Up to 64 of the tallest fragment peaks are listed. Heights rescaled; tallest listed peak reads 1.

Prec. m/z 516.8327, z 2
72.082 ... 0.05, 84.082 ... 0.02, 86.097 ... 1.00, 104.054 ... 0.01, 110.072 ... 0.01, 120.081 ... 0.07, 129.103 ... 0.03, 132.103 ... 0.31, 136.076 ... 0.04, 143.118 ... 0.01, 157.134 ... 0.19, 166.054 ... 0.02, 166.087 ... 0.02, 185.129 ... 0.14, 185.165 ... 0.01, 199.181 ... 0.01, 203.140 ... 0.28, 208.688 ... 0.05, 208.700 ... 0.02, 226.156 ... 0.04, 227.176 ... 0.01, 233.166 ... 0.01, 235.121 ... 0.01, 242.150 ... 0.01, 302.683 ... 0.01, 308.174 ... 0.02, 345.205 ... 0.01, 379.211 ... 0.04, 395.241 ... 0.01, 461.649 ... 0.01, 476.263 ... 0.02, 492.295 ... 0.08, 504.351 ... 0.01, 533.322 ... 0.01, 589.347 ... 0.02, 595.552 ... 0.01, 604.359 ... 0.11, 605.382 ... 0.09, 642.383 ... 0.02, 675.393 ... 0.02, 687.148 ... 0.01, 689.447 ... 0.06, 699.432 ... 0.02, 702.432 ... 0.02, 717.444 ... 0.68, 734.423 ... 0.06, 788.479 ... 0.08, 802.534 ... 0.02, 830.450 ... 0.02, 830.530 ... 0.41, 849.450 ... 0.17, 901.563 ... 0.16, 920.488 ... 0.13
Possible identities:
1. KPHGIAIIAL (near certain, 99%)
Modifications: none
Elemental formula: C49H85N13O11
Bonds covered: 6 of 9
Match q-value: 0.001
Source protein: Carbonic anhydrase-related protein (CA8, P35219)
Observed mass: 1031.651 Da
Ion assignments: 86.10 [L/I immonium], 717.44 [b(7)], 830.53 [b(8)], 132.10 [y(1)], 203.14 [y(2)], 901.56 [b(9)], 185.13 [y(2)-H2O], 604.36 [b(6)], 689.45 [a(7)], 226.16 [b(2)], 379.21 [int(HGIA)], 84.08 [K-NH3 immonium], 589.35 [int(PHGIAI)], 476.26 [int(PHGIA)], 802.53 [a(8)], 699.43 [b(7)-H2O], 308.17 [int(HGI)], 533.32 [b(5)], 235.12 [int(PH)], 345.21 [b(3)-H2O], 199.18 [int(II-CO)], 302.68 [b(6)++], 227.18 [int(II)], 242.15 [int(GIA)], 110.07 [H immonium]

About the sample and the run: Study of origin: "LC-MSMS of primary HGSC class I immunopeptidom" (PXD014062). The analysed material came from Homo sapiens. Sample details: material: ovarian tumor tissue; clinical group: high-grade serous ovarian carcinoma; extract: MHC class I immunoprecipitated peptides (W6/32). No protease step here; the peptides were measured undigested. Spectra from Q Exactive HF.